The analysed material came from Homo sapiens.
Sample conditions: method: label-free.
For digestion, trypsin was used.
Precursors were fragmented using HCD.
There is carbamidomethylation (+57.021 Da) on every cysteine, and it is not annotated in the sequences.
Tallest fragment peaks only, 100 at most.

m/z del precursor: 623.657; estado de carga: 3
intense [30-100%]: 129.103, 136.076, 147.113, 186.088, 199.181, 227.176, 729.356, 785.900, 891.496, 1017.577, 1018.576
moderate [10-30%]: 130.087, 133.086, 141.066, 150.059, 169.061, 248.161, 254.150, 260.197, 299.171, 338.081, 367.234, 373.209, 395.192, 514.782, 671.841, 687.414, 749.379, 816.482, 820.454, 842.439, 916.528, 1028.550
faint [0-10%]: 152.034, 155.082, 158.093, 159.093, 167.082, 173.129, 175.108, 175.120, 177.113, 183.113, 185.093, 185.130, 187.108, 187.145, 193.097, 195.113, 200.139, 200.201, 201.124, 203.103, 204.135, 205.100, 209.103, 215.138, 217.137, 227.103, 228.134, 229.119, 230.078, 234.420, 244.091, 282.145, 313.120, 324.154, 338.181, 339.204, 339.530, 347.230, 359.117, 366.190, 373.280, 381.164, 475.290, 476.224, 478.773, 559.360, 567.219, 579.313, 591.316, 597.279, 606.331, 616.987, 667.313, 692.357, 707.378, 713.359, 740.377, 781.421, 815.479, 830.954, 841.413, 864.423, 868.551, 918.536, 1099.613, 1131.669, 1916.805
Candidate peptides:
1) ANLLN(deam)NEAHAITMQVTK (highly likely)
Elemental formula: C79H133N23O27S; Monoisotopic mass: 1867.9462 Da; Matched intensity: 39%; Neutral mass: 1867.949 Da
Ion assignments: 129.103 y1-H2O, 130.087 y1-NH3, 147.113 y1, 158.093 a2, 169.061 b2-NH3, 186.088 b2, 248.161 y2, 282.145 b3-NH3, 299.171 b3, 347.230 y3, 475.290 y4, 514.782 y9++, 606.331 y5, 671.841 y12++, 707.378 y6, 729.356 y13++, 785.900 y14++, 820.454 y7, 841.413 b8, 842.439 y15++, 891.496 y8, 1028.550 y9, 1099.613 y10